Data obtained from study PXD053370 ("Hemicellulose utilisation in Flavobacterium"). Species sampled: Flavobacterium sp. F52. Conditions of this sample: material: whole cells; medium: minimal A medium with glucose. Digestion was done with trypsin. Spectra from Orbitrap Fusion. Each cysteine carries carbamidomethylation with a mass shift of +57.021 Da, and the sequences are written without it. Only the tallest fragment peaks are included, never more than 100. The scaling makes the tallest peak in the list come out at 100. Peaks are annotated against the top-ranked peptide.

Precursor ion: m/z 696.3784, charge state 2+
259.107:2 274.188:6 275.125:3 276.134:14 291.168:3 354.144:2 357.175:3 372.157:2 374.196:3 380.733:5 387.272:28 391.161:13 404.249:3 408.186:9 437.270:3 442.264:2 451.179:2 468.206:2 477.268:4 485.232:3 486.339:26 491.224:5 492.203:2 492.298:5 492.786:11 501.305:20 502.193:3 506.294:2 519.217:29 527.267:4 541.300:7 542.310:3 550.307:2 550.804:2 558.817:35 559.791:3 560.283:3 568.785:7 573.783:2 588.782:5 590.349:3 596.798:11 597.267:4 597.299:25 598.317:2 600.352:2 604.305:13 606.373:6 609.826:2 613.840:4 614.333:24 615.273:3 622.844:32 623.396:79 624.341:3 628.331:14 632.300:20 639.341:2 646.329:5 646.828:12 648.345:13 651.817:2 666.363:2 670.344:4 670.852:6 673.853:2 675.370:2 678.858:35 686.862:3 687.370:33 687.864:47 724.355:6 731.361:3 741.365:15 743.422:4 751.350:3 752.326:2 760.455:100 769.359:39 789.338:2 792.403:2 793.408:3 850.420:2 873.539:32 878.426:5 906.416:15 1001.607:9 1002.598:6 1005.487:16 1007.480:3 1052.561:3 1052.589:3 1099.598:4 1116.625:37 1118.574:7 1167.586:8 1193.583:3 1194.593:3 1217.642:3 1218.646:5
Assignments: b2-NH3 = 259.107; y2 = 274.188; int HH = 275.125; b2 = 276.134; int DQL = 357.175; y6++ = 380.733; y3 = 387.272; b3 = 391.161; y7++ = 437.270; int QDQL = 485.232; y4 = 486.339; a4 = 491.224; y8-NH3++ = 492.786; y8++ = 501.305; b4-NH3 = 502.193; b4 = 519.217; y9-NH3++ = 550.307; y9-NH3++ 13C = 550.804; y9++ = 558.817; b9++ = 559.791; a5 = 604.305; y5-NH3 = 606.373; y10-H2O++ = 613.840; y10-NH3++ = 614.333; b5-NH3 = 615.273; y10++ = 622.844; y5 = 623.396; b5 = 632.300; prec-H2O++ = 687.370; prec-NH3++ = 687.864; a6 = 741.365; y6-NH3 = 743.422; b6-H2O = 751.350; b6-NH3 = 752.326; y6 = 760.455; b6 = 769.359; y7 = 873.539; a7 = 878.426; b7 = 906.416; y8 = 1001.607; b8 = 1005.487; y9-NH3 = 1099.598; y9 = 1116.625; b9 = 1118.574; b10 = 1217.642
Sequence: FQDQLHHVLVR
Confidence in the match: firm, 99%
PTMs: none
Precursor error: -3.4 ppm
Intensity explained: 73%